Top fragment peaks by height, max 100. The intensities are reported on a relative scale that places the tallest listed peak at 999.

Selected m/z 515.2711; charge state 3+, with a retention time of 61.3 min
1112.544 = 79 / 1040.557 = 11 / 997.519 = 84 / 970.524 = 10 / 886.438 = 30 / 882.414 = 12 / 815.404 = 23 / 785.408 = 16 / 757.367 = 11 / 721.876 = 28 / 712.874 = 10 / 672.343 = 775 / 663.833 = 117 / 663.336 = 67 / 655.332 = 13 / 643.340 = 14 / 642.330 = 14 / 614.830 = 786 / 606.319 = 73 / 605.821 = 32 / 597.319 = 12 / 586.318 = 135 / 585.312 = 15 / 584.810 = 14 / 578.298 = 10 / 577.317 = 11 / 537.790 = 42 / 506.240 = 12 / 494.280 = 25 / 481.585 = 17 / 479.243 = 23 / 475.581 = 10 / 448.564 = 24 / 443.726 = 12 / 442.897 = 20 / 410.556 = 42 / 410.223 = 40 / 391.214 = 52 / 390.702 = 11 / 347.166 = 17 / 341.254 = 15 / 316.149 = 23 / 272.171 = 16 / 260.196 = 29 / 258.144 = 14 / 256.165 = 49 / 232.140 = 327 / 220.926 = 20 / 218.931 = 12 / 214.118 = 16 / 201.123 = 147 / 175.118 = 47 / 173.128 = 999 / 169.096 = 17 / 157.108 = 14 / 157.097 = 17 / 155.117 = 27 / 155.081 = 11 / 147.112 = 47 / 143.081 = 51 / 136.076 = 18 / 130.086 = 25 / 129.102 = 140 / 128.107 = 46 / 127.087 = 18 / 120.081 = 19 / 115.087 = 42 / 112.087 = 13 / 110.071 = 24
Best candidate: TVDGPSGKLWRDGR, 0.99
Elemental formula: C66H106N22O21
Calculated monoisotopic mass: 1542.7903 Da
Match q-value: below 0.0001
Peak annotations:
ion	m/z
y1	175.118
y2	232.140
y3	347.166
y8(2+)	494.280
y9(2+)	537.790
y10(2+)	586.318
y11(2+)	614.830
y11(3+)	410.223
y12(2+)	672.343
y12(3+)	448.564
y13(2+)	721.876
y13(3+)	481.585
b2	201.123
b3	316.149
y1-H2O	157.108
y6-NH3	785.408
y8-NH3	970.524
y10-H2O(2+)	577.317
y11-H2O(2+)	605.821
y11-NH3(2+)	606.319
y12-H2O(2+)	663.336
y12-NH3(2+)	663.833
y13-H2O(2+)	712.874
a2	173.128
GP-CO internal	127.087
GP internal	155.081
immonium R-NH3	112.087
y11(3+)+i	410.556

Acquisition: The study's record names Homo sapiens and Mus musculus. The sample was digested using trypsin. Measured on Q Exactive.